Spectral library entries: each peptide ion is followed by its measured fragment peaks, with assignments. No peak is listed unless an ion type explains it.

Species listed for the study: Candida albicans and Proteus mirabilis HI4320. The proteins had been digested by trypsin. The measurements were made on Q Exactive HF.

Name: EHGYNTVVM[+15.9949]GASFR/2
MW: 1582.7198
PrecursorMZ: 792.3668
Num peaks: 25
120.081 13 imm(F)
136.076 18 imm(Y)
159.077 7 internal-AS
175.119 29 y1
195.089 15 internal-HG
239.114 16 a2
249.098 98 b2-H2O
267.109 100 b2
306.120 44 b3-H2O
324.130 51 b3
469.182 9 b4-H2O
537.277 20 y5
584.217 7 b5-NH3
620.315 22 y6-CH4SO
684.304 10 y6
719.383 36 y7-CH4SO
783.373 13 y7
818.451 23 y8-CH4SO
882.439 8 y8
919.495 25 y9-CH4SO
1033.540 34 y10-CH4SO
1097.539 8 y10
1196.608 8 y11-CH4SO
1253.634 46 y12-CH4SO
1317.613 10 y12
Conf.: 99%

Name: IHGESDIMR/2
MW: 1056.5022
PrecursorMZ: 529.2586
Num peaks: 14
158.092 11 y1-NH3
175.119 49 y1
223.156 25 a2
251.150 42 b2
289.133 12 y2-NH3
389.128 7 internal-GESD
419.243 46 y3
472.715 9 y8++
473.215 10 y8++ 13C
621.304 18 y5
639.269 6 b6
750.341 15 y6
789.351 4 y7-H2O
807.366 100 y7
Conf.: 99%

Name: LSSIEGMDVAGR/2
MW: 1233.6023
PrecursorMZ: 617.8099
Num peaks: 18
129.112 11 imm(R)
158.092 18 y1-NH3
173.128 100 a2
175.118 42 y1
183.112 34 b2-H2O
201.123 65 b2
232.140 13 y2
270.144 71 b3-H2O
303.176 16 y3
402.246 67 y4
517.273 21 y5
648.303 13 y6
705.334 90 y7
816.357 17 y8-H2O
834.375 78 y8
947.459 20 y9
1034.486 25 y10
1121.511 15 y11
Conf.: 99%

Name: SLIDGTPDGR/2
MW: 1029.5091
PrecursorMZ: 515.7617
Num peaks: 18
141.066 5 internal-GT-H2O
158.092 9 y1-NH3
159.076 6 internal-GT
173.128 100 a2
175.119 20 y1
183.113 8 b2-H2O
201.123 35 b2
213.087 4 internal-PD
229.117 7 internal-ID
232.140 67 y2
296.197 5 b3-H2O
427.193 18 y4-NH3
444.219 18 y4
584.278 9 y6-H2O
602.289 48 y6
699.306 6 y7-H2O
717.315 40 y7
830.399 18 y8
Conf.: 99%

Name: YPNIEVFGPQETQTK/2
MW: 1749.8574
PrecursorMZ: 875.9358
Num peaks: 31
120.081 22 imm(F)
129.103 28 y1-H2O
136.076 100 imm(Y)
147.113 16 y1
230.151 10 y2-H2O
233.129 36 a2
248.161 29 y2
261.123 61 b2
283.139 13 internal-GPQ
325.187 51 internal-PNI
355.162 28 internal-PQE
357.179 14 internal-NIE
358.143 14 b3-NH3
358.209 20 y3-H2O
359.196 18 y3-NH3
375.167 58 b3
412.185 13 internal-GPQE
454.232 53 internal-PNIE
460.256 44 a4
477.269 43 y4
488.251 16 b4
553.297 21 internal-PNIEV
606.312 17 y5
617.294 14 b5
716.363 18 b6
831.418 26 y7
888.440 72 y8
1035.507 44 y9
1134.575 16 y10
1135.581 19 y10 13C
1263.622 22 y11
Conf.: 99%